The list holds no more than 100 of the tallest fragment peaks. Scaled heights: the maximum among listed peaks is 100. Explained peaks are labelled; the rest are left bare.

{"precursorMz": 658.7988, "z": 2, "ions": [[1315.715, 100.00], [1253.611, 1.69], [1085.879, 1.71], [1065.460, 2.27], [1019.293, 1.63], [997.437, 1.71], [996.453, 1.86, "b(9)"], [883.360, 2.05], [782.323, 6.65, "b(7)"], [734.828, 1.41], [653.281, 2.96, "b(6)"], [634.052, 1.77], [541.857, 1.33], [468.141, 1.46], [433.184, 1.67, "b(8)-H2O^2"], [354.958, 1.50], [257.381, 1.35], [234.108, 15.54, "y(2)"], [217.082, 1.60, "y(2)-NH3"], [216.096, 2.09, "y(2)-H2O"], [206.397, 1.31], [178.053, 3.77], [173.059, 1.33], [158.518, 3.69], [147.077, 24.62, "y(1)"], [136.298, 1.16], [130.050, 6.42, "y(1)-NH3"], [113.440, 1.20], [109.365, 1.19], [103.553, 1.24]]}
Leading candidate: HGLC(cam)NAETLSSQ [firm]
Elemental formula: C52H85N17O21S
Theoretical neutral mass: 1315.5827 Da
Precursor error: +0.3 ppm
Explained intensity: 32%
Bond coverage: 5 of 11
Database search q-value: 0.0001
Species: Escherichia coli
Neutral mass: 1315.583 Da
Order taken from the database: H1-A6, T8-L9

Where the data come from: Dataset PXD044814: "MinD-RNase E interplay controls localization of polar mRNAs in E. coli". Taxonomy: Escherichia coli. Sample conditions: strain: chi1488 (minicell-producing); material: minicells (cell poles); extract: anti-GFP pull-down of MS2-GFP-bound RNA, on-bead tryptic digest. The enzyme used for digestion was trypsin. Note that the instrument was Q Exactive Plus. Processing: isotope clusters collapsed and converted to charge 1; other peaks left as measured.